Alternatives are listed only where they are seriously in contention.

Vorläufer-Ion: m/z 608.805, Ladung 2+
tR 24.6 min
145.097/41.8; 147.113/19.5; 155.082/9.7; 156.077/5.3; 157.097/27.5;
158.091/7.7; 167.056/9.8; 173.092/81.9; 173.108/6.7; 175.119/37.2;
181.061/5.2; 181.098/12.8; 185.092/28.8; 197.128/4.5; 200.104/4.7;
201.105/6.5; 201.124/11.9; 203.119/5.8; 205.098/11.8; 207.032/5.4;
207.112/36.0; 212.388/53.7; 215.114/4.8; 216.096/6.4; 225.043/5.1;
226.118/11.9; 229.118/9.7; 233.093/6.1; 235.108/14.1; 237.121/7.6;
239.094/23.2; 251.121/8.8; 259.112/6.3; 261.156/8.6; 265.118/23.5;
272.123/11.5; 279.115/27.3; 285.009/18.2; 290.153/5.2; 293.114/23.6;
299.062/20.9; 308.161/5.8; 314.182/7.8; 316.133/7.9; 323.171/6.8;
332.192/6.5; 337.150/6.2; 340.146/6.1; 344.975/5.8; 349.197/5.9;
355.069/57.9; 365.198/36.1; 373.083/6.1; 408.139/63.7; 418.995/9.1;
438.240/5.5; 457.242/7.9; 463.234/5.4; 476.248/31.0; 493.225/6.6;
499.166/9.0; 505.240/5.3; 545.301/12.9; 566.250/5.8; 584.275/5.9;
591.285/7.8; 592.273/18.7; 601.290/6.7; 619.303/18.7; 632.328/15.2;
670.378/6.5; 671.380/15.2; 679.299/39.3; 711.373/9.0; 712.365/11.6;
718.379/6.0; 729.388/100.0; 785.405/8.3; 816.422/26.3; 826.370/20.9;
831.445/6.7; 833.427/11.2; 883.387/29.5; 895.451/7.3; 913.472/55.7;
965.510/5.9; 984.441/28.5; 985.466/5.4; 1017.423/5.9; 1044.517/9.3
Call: TAMPSPGVSQNK
Probability: 0.99
Alternatives: none in contention
Mods: none
Chemical formula: C50H85N15O18S
Monoisotopic mass: 1215.5918 Da
Intensity explained: 31%
Protein match: B-cell CLL/lymphoma 9-like protein (BCL9L, Q86UU0)
Location: 1013-1024
Residues the ladder does not order: T1-A2, P6-V8, S9-Q10
Ions assigned: [(729.388, "y7"), (173.092, "b2"), (913.472, "y9"), (145.097, "a2"), (365.198, "y7²⁺"), (476.248, "y4"), (816.422, "y8"), (147.113, "y1"), (712.365, "y7-NH3"), (155.082, "b2-H2O"), (1044.517, "y10"), (711.373, "y7-H2O"), (261.156, "y2"), (457.242, "y9²⁺"), (316.133, "int. MPS"), (308.161, "y6-NH3²⁺")]
Apparently also in the isolation window: AYTGFSSNSER, charge 2, m/z 609.77; its peaks: y1 175.119, b2 235.108, y4 505.240, y6 679.299, y7 826.370, y8 883.387, y9 984.441

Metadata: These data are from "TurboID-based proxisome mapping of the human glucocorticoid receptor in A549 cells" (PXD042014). The sample material stems from Homo sapiens. The sample: strain: A549; material: cells; extract: streptavidin pull-down of biotinylated proteins. Proteolytic enzyme: trypsin. Measured on Q Exactive HF (HCD).